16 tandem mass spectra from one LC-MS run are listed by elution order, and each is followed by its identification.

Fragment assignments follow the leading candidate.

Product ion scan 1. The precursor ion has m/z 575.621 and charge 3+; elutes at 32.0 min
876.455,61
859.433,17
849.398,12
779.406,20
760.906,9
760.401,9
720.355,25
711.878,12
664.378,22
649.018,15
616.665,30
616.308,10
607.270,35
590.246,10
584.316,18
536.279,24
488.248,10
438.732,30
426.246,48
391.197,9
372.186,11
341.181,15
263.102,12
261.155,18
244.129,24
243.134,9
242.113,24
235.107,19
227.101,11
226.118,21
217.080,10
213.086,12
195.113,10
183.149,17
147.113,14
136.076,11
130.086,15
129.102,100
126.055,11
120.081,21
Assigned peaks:
147.113 → y1+ +K
261.155 → y2+ +N
195.113 → y3++ +Q
536.279 → y4+ +F
664.378 → y5+ +K
779.406 → y6+ +D
876.455 → y7+ +P
438.732 → y7++
244.129 → b2+ +KD
391.197 → b3+ +F
607.270 → b5+ +SE
720.355 → b6+ +L
849.398 → b7+ +E
129.102 → y1-H2O+
130.086 → y1-NH3+
372.186 → y3-NH3+
859.433 → y7-NH3+
226.118 → b2-H2O+
227.101 → b2-NH3+
590.246 → b5-NH3+
213.086 → int. PD
217.080 → int. SE
235.107 → int. FS
243.134 → int. EL
263.102 → int. DF
341.181 → int. PDK
488.248 → int. PDKF
616.308 → int. PDKFQ
120.081 → Imm-F
Assignment: KDFSELEPDKFQNK [99%]
Chemical formula: C77H117N19O26
Neutral mass: 1723.841 Da
Order taken from the database: K1-D2, S4-E5

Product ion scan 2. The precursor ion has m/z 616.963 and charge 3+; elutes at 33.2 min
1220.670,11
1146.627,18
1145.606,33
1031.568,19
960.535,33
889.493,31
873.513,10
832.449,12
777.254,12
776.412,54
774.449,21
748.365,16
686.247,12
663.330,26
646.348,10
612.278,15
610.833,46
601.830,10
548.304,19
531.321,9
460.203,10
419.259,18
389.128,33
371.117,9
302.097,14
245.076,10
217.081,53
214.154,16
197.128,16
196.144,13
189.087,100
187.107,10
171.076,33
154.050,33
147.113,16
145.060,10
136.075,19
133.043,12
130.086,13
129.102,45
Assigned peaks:
147.113 → y1+ +K
419.259 → y4+ +SGK
548.304 → y5+ +E
663.330 → y6+ +D
776.412 → y7+ +L
889.493 → y8+ +I
960.535 → y9+ +A
1031.568 → y10+ +A
1145.606 → y11+ +N
217.081 → b2+ +SE
129.102 → y1-H2O+
130.086 → y1-NH3+
189.087 → a2+
145.060 → int. SG
245.076 → int. ED
302.097 → int. GED
389.128 → int. SGED
Assignment: SESGEDVNAAILDESGKK [99%]
Chemical formula: C75H125N21O33
Neutral mass: 1847.867 Da
Order taken from the database: S1-E2, S3-V7, S15-K17

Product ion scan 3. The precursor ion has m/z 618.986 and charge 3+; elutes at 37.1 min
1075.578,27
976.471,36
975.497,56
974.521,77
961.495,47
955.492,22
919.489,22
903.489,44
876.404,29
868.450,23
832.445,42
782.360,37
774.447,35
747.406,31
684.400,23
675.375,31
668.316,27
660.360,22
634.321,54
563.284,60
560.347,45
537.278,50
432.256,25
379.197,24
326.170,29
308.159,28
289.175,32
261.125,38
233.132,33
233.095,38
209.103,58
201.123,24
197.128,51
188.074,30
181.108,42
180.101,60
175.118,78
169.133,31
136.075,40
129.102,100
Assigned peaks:
175.118 → y1+ +R
432.256 → y4+ +VTG
560.347 → y5+ +K
675.375 → y6+ +D
774.447 → y7+ +V
903.489 → y8+ +E
974.521 → y9+ +A
209.103 → b2+ +HA
537.278 → b5+ +SIQ
668.316 → b6+ +M
782.360 → b7+ +N
181.108 → a2+
Assignment: HASIQMNVAEVDKVTGR [99%]
Chemical formula: C77H131N25O26S
Neutral mass: 1853.936 Da
Order taken from the database: H1-A2, S3-Q5, V14-G16

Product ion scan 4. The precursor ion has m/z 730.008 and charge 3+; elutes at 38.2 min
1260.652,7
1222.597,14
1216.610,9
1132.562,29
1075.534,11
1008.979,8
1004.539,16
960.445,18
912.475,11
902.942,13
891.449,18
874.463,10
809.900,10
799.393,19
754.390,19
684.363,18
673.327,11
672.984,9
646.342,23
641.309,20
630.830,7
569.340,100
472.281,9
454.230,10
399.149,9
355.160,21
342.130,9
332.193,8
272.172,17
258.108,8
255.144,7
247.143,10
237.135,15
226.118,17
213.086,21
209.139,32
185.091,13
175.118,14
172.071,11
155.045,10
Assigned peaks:
175.118 → y1+ +R
272.172 → y2+ +P
472.281 → y4+ +TV
569.340 → y5+ +P
684.363 → y6+ +D
799.393 → y7+ +D
912.475 → y8+ +L
1075.534 → y9+ +Y
1132.562 → y10+ +G
1260.652 → y11+ +K
630.830 → y11++
809.900 → y15++
902.942 → y17++ +GE
960.445 → y18++ +D
1008.979 → y19++ +P
672.984 → y19+++
172.071 → b2+ +GN
255.144 → y2-NH3+
155.045 → b2-NH3+
185.091 → int. PD-CO
213.086 → int. PD
258.108 → int. GEA
399.149 → int. PDGE
Assignment: GNPDGEGEATKGYLDDPTVPR [99%]
Chemical formula: C92H142N26O36
Neutral mass: 2187.002 Da
Order taken from the database: G1-N2, G5-E6, G7-T10, T18-V19

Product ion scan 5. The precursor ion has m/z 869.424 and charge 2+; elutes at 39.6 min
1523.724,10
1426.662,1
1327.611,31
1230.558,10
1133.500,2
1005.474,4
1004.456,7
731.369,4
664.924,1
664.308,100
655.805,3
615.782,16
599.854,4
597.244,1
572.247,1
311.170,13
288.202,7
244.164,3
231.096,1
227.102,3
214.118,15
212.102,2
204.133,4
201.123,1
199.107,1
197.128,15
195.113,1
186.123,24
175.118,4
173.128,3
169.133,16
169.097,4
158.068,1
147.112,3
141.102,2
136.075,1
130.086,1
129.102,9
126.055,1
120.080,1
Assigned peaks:
175.118 → y1+ +R
288.202 → y2+ +L
731.369 → y6+
1004.456 → y9+ +GSE
1133.500 → y10+ +E
1230.558 → y11+ +P
615.782 → y11++
1327.611 → y12+ +P
664.308 → y12++
1426.662 → y13+ +V
1523.724 → y14+ +P
214.118 → b2+ +NV
311.170 → b3+ +P
186.123 → a2+
169.133 → int. VP-CO
195.113 → int. PP
197.128 → int. VP
199.107 → int. PE-CO
227.102 → int. PE
Assignment: NVPVPPEGSEANEELR selected as M+1 [90%]
Chemical formula: C73H117N21O28
Neutral mass: 1736.833 Da (M+1 peak)
Order taken from the database: N1-V2, G8-E10, A11-E14

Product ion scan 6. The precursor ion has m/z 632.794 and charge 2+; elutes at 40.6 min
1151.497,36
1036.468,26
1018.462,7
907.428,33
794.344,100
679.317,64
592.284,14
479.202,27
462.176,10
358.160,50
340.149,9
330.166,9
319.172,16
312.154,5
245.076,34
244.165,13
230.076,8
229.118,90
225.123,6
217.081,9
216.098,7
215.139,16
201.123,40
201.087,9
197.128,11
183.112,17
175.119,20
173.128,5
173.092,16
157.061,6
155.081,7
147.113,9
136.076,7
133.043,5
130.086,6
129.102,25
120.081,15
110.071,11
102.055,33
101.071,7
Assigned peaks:
175.119 → y1+ +R
319.172 → y3+ +GS
479.202 → y4+ +C[+57.0215]
592.284 → y5+ +L
679.317 → y6+ +S
794.344 → y7+ +D
907.428 → y8+ +I
1036.468 → y9+ +E
1151.497 → y10+ +D
229.118 → b2+ +ID
358.160 → b3+ +E
462.176 → y4-NH3+
1018.462 → y9-H2O+
340.149 → b3-H2O+
201.123 → a2+
330.166 → a3+
217.081 → int. DE-CO
245.076 → int. DE
102.055 → Imm-E
133.043 → Imm-C(cam)
Assignment: IDEIDSLC[+57.0215]GSR [99%]
Chemical formula: C50H85N15O21S
Neutral mass: 1263.573 Da
Order taken from the database: G9-S10

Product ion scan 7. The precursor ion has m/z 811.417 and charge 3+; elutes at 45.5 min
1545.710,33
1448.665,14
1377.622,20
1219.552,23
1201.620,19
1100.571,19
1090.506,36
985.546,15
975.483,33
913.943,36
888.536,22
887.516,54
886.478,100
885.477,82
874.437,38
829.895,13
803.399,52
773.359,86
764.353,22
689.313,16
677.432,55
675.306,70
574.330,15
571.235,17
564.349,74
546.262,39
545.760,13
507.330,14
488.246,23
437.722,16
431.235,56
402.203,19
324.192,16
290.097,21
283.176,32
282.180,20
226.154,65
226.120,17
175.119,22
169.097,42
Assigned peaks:
175.119 → y1+ +R
431.235 → y4+ +AAN
546.262 → y5+ +D
675.306 → y6+ +E
803.399 → y7+ +K
402.203 → y7++
874.437 → y8+ +A
437.722 → y8++
975.483 → y9+ +T
488.246 → y9++
1090.506 → y10+ +D
545.760 → y10++
1219.552 → y11+ +E
1377.622 → y13+ +GT
689.313 → y13++
1448.665 → y14+ +A
1545.710 → y15+ +P
773.359 → y15++
829.895 → y16++ +L
913.943 → y18++ +PA
324.192 → b3+ +[-17.0265]-QVL
764.353 → y15-H2O++
169.097 → int. PA
226.120 → int. PAG
226.154 → int. PK
282.180 → int. PAL
283.176 → int. GPK
507.330 → int. PKPAL
571.235 → int. PAGTED
Assignment: [-17.0265]-QVLGPKPALPAGTEDTAKEDAANR [99%]
Chemical formula: C104H170N30O37
Neutral mass: 2431.229 Da
Order taken from the database: Q1-L3, G4-K6, P7-A8, G12-T13, A21-N23

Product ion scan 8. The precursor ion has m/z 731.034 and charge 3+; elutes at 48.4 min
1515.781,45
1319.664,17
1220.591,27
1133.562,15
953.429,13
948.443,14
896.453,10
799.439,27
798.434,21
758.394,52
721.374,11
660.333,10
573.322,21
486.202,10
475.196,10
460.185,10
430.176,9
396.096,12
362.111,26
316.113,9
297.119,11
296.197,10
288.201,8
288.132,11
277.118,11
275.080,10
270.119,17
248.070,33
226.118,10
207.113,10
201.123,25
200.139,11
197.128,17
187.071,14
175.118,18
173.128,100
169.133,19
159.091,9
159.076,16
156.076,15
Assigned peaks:
175.118 → y1+ +R
288.201 → y2+ +I
948.443 → y7+
1133.562 → y9+ +GK
1220.591 → y10+ +S
1319.664 → y11+ +V
660.333 → y11++
1515.781 → y13+ +PV
758.394 → y13++
201.123 → b2+ +TV
430.176 → b4-H2O+
173.128 → a2+
169.133 → int. PV-CO
197.128 → int. PV
248.070 → int. SC[+57.0215]
275.080 → int. C[+57.0215]N
296.197 → int. PVV
362.111 → int. SC[+57.0215]N
475.196 → int. SC[+57.0215]NI
Assignment: TVSC[+57.0215]NIPVVSGKEC[+57.0215]EEIIR selected as M+1 [90%]
Chemical formula: C91H156N26O32S2
Neutral mass: 2190.080 Da (M+1 peak)
Order taken from the database: T1-V2, S3-I6, P7-V8, G11-K12, E13-I17

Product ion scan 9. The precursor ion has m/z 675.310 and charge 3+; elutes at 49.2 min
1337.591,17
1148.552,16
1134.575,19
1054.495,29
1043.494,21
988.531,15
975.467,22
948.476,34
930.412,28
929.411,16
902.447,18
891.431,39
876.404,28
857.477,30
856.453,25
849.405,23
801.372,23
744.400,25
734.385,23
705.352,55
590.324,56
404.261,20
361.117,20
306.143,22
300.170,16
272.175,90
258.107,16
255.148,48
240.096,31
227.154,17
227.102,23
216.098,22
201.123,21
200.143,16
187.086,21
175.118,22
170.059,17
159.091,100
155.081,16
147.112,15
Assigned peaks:
147.112 → y1+ +K
404.261 → y3+ +TR
590.324 → y5+ +GE
705.352 → y6+ +D
891.431 → y7+ +W
1054.495 → y8+ +Y
300.170 → b2+ +WI
272.175 → a2+
155.081 → int. GP
227.102 → int. PE
240.096 → int. EQ-H2O
258.107 → int. EQ
159.091 → Imm-W
Assignment: WIEQEGPEYWDGETRK selected as M+1 [90%]
Chemical formula: C91H127N23O30
Neutral mass: 2022.908 Da (M+1 peak)
Order taken from the database: W1-I2, E3-E8, G12-E13, T14-R15

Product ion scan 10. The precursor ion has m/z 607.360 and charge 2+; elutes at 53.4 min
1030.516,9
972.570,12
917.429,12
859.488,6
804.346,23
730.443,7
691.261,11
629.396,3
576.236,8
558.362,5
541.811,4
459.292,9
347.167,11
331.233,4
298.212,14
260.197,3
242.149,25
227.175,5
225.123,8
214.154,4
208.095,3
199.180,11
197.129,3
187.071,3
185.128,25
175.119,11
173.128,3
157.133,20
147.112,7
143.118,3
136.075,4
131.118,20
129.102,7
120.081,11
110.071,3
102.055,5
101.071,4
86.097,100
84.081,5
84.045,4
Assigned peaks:
147.112 → y1+ +K
260.197 → y2+ +I
331.233 → y3+ +A
459.292 → y5+ +GA
558.362 → y6+ +V
629.396 → y7+ +A
730.443 → y8+ +T
859.488 → y9+ +E
972.570 → y10+ +L
242.149 → b2+ +IQ
129.102 → y1-H2O+
541.811 → y11-H2O++
225.123 → b2-NH3+
214.154 → a2+
157.133 → int. AI-CO
185.128 → int. AI
84.045 → Imm-E-H2O
84.081 → Imm-K-NH3
86.097 → Imm-L/I
101.071 → Imm-Q
102.055 → Imm-E
Assignment: IQLETAVGAAIK [99%]
Chemical formula: C54H96N14O17
Neutral mass: 1212.705 Da
Order taken from the database: I1-Q2, G8-A9

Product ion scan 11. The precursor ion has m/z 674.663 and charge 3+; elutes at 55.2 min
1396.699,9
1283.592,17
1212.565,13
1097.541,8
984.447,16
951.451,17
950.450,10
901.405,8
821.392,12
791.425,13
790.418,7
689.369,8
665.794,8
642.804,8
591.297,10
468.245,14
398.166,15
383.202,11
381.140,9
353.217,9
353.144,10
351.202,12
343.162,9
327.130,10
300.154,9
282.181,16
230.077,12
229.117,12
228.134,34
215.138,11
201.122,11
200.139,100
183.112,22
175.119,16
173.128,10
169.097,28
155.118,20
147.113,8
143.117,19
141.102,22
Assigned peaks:
383.202 → y3+ +HQV
591.297 → y5+ +HA
821.392 → y7+ +TE
984.447 → y8+ +Y
1097.541 → y9+ +I
1212.565 → y10+ +D
1283.592 → y11+ +A
1396.699 → y12+ +L
228.134 → b2+ +NI
343.162 → b3+ +D
229.117 → y2-NH3+
200.139 → a2+
141.102 → int. PA-CO
169.097 → int. PA
230.077 → int. DN
282.181 → int. PAL
300.154 → int. LAD
327.130 → int. DNP
353.217 → int. PALA
398.166 → int. DNPA
468.245 → int. PALAD
Assignment: NIDNPALADIYTEHAHQV selected as M+1 [90%]
Chemical formula: C88H133N25O30
Neutral mass: 2020.967 Da (M+1 peak)
Order taken from the database: N1-I2, N4-A6, T12-E13, H14-A15, H16-V18

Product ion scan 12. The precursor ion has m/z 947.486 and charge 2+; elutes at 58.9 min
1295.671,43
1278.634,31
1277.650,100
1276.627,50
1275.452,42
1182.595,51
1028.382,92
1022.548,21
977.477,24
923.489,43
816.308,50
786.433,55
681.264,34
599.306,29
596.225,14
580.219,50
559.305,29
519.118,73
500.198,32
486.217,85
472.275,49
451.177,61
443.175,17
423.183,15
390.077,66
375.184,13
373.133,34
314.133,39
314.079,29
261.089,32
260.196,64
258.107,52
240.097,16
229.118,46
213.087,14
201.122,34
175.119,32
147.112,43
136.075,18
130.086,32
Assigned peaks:
147.112 → y1+ +K
260.196 → y2+ +I
472.275 → y4+ +PD
559.305 → y5+ +S
786.433 → y8+ +GGL
923.489 → y9+ +H
1182.595 → y11+ +C[+57.0215]V
1295.671 → y12+ +L
229.118 → b2+ +ID
486.217 → b4+ +EQ
599.306 → b5+ +I
130.086 → y1-NH3+
1277.650 → y12-H2O+
201.122 → a2+
213.087 → int. PD
240.097 → int. EQ-H2O
258.107 → int. EQ
373.133 → int. DEQ
Assignment: IDEQILC[+57.0215]VHGGLSPDIK [99%]
Chemical formula: C82H136N22O27S
Neutral mass: 1892.957 Da
Order taken from the database: I1-D2, E3-Q4, C7-V8, G10-L12, P14-D15

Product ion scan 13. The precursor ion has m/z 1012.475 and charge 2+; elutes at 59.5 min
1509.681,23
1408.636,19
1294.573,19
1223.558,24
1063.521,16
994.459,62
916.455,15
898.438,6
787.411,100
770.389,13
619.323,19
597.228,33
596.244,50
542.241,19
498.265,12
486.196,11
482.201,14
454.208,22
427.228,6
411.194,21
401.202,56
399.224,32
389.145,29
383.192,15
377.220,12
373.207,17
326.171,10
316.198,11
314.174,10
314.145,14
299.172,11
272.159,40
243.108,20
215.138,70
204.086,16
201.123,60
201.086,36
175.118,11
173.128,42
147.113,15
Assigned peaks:
147.113 → y1+ +K
377.220 → y3+ +MV
619.323 → y5+ +NQ
787.411 → y7+ +PA
916.455 → y8+ +E
1063.521 → y9+ +F
1223.558 → y10+ +C[+57.0215]
1408.636 → y12+ +NA
1509.681 → y13+ +T
201.123 → b2+ +TV
272.159 → b3+ +A
401.202 → b4+ +E
770.389 → y7-NH3+
898.438 → y8-H2O+
383.192 → b4-H2O+
173.128 → a2+
373.207 → a4+
201.086 → int. AE
215.138 → int. IT
243.108 → int. NQ
314.145 → int. ANQ
542.241 → int. PANQM
Assignment: TVAEITNAC[+57.0215]FEPANQMVK selected as M+1 [85%]
Chemical formula: C86H139N23O29S2
Neutral mass: 2022.935 Da (M+1 peak)
Order taken from the database: T1-V2, N7-A8, P12-A13, N14-Q15, M16-V17

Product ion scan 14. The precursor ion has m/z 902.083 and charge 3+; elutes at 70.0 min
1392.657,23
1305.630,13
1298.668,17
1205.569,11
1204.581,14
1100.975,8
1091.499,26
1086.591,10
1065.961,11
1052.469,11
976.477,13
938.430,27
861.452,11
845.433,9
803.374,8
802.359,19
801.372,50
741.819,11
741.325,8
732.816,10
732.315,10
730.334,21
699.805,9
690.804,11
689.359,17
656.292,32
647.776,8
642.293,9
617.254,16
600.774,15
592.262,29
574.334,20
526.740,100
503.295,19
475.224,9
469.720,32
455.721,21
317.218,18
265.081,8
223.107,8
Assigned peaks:
317.218 → y3+ +GIK
503.295 → y4+ +W
574.334 → y5+ +A
689.359 → y6+ +D
861.452 → y8+ +AT
976.477 → y9+ +D
1091.499 → y10+ +D
1204.581 → y11+ +L
1305.630 → y12+ +T
1392.657 → y13+ +S
617.254 → b5+
730.334 → b6+ +I
801.372 → b7+ +A
938.430 → b8+ +H
469.720 → b8++
1052.469 → b9+ +N
526.740 → b9++
592.262 → b10++ +M
656.292 → b11++ +Q
699.805 → b12++ +S
1100.975 → b20++
647.776 → b11-NH3++
690.804 → b12-H2O++
741.325 → b13-H2O++
741.819 → b13-NH3++
Assignment: SDREEIAHNMQSTLDDATDAWGIK selected as M+1 [90%]
Chemical formula: C112H175N33O43S
Neutral mass: 2703.227 Da (M+1 peak)
Order taken from the database: S1-E5, A17-T18, G22-K24

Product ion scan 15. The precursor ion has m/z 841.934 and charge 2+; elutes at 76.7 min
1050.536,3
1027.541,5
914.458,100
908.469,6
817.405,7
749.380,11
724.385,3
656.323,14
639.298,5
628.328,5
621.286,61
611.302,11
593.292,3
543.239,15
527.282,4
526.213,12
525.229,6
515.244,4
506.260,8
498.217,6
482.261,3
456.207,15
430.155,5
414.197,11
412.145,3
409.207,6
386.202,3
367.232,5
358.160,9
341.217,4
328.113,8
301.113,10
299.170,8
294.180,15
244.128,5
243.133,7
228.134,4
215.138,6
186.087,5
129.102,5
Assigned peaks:
294.180 → y2+ +KF
409.207 → y3+ +D
621.286 → y5+ +PD
817.405 → y7+ +PV
914.458 → y8+ +P
1027.541 → y9+ +I
243.133 → b2+ +IE
358.160 → b3+ +D
543.239 → b5+ +AN
656.323 → b6+ +L
525.229 → b5-H2O+
526.213 → b5-NH3+
639.298 → b6-NH3+
215.138 → a2+
515.244 → a5+
628.328 → a6+
186.087 → int. AN
228.134 → int. NL
244.128 → int. DK
299.170 → int. ANL
301.113 → int. DAN
328.113 → int. PDD
341.217 → int. NLI
414.197 → int. DANL
430.155 → int. EDAN
456.207 → int. PDDK
506.260 → int. PPVPD
Assignment: IEDANLIPPVPDDKF [99%]
Chemical formula: C77H119N17O25
Neutral mass: 1681.853 Da
Order taken from the database: I1-E2, A4-N5, P9-V10, P11-D12, K14-F15

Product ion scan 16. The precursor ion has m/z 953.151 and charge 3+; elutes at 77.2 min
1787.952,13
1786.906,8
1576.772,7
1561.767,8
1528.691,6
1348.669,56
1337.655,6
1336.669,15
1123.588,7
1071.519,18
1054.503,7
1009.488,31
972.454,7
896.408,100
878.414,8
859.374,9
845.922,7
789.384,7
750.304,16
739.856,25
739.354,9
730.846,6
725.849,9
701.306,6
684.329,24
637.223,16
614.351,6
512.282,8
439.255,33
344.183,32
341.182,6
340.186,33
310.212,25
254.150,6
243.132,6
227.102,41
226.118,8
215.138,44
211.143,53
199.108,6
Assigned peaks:
512.282 → y4+
684.329 → y6+ +GD
896.408 → y8+ +PD
1009.488 → y9+ +L
1348.669 → y12+ +PEI
739.354 → y13++ +E
1576.772 → y14+ +V
1786.906 → y16+ +PI
859.374 → b8+
972.454 → b9+ +I
1071.519 → b10+ +V
730.846 → y13-NH3++
254.150 → b3-H2O+
1054.503 → b10-NH3+
199.108 → int. EP-CO
211.143 → int. PI
215.138 → int. EI-CO
227.102 → int. EP
243.132 → int. EI
310.212 → int. IVP
340.186 → int. PEI
439.255 → int. PIVE
637.223 → int. PDGDHD
Assignment: ASIC[+57.0215]QQNGIVPIVEPEILPDGDHDLK [90%]
Chemical formula: C124H201N33O42S
Neutral mass: 2856.431 Da
Order taken from the database: A1-G8, P11-I12, P15-I17, P19-D20, G21-D22, H23-K26

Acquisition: Source species: Homo sapiens. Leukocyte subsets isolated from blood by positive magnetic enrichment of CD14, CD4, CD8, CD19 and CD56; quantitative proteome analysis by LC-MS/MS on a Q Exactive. The sample: clinical group: rheumatoid arthritis; material: CD14+ monocytes; treatment: tocilizumab; time: 4 months; method: LC-MS/MS Q Exactive. Fragmentation type: HCD.